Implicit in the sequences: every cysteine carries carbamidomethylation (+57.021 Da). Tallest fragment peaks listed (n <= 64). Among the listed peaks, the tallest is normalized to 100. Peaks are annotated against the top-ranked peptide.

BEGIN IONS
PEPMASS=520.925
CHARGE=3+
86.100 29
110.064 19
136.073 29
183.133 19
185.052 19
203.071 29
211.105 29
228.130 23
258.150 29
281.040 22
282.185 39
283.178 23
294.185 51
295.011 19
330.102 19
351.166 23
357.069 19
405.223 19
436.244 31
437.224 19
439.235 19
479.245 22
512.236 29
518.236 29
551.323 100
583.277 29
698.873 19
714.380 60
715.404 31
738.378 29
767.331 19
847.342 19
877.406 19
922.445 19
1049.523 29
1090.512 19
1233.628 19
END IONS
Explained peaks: 551.323 (y5), 714.380 (y6), 294.185 (y2), 136.073 (Y immonium), 512.236 (b5), 583.277 (b6), 1049.523 (y9), 1233.628 (y11)
First choice: DDPALATYYGSLFK - probable
Chemical formula: C73H105N15O23
Monoisotopic mass: 1559.7508 Da
Bonds covered: 6 of 13
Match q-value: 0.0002
Neutral mass: 1559.753 Da
Residues the ladder does not order: D1-P3, A4-L5, T7-Y8, G10-L12, F13-K14

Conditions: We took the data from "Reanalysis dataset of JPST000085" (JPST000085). The origin of the sample is Homo sapiens. Digestion was done with trypsin. The experiment used TripleTOF 5600 as its mass spectrometer.